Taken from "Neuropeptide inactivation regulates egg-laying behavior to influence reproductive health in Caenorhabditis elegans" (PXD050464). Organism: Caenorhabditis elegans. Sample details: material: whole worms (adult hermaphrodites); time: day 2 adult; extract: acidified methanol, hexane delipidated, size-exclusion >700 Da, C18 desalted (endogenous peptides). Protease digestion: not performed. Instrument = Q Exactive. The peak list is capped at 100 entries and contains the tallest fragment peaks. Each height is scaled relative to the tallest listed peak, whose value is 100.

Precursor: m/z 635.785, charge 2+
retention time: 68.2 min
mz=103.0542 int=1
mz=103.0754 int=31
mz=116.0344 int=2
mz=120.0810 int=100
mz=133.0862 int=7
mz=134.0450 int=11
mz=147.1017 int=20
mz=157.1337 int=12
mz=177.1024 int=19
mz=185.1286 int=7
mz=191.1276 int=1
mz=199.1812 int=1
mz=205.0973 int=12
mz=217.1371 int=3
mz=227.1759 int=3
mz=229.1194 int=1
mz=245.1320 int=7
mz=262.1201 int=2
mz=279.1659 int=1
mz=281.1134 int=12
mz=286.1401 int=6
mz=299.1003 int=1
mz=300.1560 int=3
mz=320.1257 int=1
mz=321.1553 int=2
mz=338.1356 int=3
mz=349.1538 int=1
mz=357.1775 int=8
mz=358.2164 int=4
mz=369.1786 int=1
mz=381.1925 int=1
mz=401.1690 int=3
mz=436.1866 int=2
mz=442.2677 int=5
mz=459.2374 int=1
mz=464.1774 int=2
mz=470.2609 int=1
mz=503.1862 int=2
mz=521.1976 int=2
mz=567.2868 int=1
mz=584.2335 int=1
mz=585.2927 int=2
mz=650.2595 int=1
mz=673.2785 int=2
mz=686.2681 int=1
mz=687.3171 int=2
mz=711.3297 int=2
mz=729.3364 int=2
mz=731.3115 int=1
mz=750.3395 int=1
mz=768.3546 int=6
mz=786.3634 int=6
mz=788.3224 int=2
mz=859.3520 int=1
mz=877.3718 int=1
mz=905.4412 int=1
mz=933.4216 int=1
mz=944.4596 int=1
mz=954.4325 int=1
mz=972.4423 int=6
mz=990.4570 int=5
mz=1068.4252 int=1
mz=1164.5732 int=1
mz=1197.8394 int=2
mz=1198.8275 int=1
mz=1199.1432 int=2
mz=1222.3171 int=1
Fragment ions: {"134.05": "y1", "281.11": "y2", "338.14": "y3", "185.13": "b2", "300.16": "b3", "357.18": "b4", "470.26": "b5", "585.29": "b6", "729.34": "b8", "786.36": "b9", "990.46": "b11", "116.03": "y1-18", "320.13": "y3-18", "1068.43": "y11-18", "711.33": "b8-18", "768.35": "b9-18", "972.44": "b11-18", "157.13": "a2", "442.27": "a5", "177.10": "int(GF-28)", "205.10": "int(GF)", "229.12": "int(LD)", "262.12": "int(GFG)", "286.14": "int(LDG)", "349.15": "int(GSGF)", "401.17": "int(DGLD)", "120.08": "imm F"}
Sequence: ALDGLDGSGFGFD, probability 99%
Modifications: none; Intensity explained: 67%; From protein: Neuropeptide-Like Protein (nlp-14, Q18915); Protein's organism: Caenorhabditis elegans; Precursor neutral mass: 1269.555 Da; Order not fixed by the main ion series: A1-L2, G7-S8